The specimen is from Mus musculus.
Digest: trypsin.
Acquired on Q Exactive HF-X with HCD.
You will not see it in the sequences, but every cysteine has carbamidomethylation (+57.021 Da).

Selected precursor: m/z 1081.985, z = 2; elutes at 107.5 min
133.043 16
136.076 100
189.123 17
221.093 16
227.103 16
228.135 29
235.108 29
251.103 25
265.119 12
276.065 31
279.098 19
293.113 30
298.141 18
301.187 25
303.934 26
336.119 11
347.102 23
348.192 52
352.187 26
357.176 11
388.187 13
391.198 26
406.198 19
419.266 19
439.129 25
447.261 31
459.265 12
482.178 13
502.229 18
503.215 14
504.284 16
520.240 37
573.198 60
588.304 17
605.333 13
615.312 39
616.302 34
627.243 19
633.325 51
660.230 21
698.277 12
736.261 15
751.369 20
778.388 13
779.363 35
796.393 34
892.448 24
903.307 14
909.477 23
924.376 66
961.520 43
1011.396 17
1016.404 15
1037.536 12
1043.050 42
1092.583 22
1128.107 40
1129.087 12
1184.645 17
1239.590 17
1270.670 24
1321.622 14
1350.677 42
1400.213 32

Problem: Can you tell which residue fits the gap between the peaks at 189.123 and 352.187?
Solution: The spacing of 163.064 matches tyrosine (Y), whose residue mass is 163.063.

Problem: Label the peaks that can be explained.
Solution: [(189.123, "y2"), (352.187, "y3"), (627.243, "y5"), (698.277, "y6"), (924.376, "y8"), (293.113, "b2"), (406.198, "b3"), (520.240, "b4"), (633.325, "b5"), (796.393, "b6"), (909.477, "b7"), (1037.536, "b8"), (1239.590, "b10"), (388.187, "b3-H2O"), (502.229, "b4-H2O"), (503.215, "b4-NH3"), (615.312, "b5-H2O"), (616.302, "b5-NH3"), (779.363, "b6-NH3"), (892.448, "b7-NH3"), (265.119, "a2"), (605.333, "a5"), (221.093, "YG internal"), (227.103, "PE internal"), (228.135, "LN internal"), (251.103, "DY-CO internal"), (276.065, "CD internal"), (279.098, "DY internal"), (298.141, "PEA internal"), (336.119, "DYG internal"), (347.102, "ACD internal"), (357.176, "LQD internal"), (391.198, "YLN internal"), (439.129, "CDY internal"), (504.284, "YLNL internal"), (573.198, "PEACD internal"), (736.261, "PEACDY internal"), (133.043, "imm(C(cam))"), (136.076, "imm(Y)")]

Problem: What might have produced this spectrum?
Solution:
#1 EYLNLYLQDSPEACDYGL	confident

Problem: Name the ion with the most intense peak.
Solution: m/z: 136.076 | Ion: imm(Y) | Description: the immonium ion of tyrosine